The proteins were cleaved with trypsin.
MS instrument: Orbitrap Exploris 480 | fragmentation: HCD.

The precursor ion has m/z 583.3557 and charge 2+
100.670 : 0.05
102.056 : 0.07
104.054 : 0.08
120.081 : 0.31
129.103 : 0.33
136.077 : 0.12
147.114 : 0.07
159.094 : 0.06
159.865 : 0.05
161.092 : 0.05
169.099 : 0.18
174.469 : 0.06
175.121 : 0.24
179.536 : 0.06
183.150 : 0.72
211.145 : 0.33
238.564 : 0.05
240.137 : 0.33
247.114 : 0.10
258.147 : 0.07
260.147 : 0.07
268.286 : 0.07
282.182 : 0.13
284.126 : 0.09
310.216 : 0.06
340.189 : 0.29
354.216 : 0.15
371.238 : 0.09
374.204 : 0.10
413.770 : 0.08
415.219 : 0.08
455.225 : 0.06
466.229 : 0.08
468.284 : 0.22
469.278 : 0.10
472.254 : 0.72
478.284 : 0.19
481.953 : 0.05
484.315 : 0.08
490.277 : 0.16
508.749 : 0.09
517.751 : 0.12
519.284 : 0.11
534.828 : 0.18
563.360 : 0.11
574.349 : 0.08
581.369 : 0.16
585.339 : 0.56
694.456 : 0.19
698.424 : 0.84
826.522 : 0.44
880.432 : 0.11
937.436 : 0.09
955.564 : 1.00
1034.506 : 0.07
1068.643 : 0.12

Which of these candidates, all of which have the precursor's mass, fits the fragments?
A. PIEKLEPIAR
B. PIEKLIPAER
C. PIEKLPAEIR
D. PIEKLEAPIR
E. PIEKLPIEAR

PIEKLIPAER, option B.

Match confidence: confident, 99%
Assignments:
mz,ion
175.121,y1 +R
472.254,y4 +PAE
585.339,y5 +I
698.424,y6 +L
826.522,y7 +K
955.564,y8 +E
478.284,y8²⁺
1068.643,y9 +I
534.828,y9²⁺
211.145,b2 +PI
340.189,b3 +E
468.284,b4 +K
581.369,b5 +L
694.456,b6 +I
455.225,y4-NH3
469.278,y8-H2O²⁺
563.360,b5-H2O
282.182,b5-H2O²⁺
183.150,a2
574.349,p-H2O²⁺
169.099,internal PA
240.137,internal EK-H2O
258.147,internal EK
484.315,internal IEKL
102.056,imm. E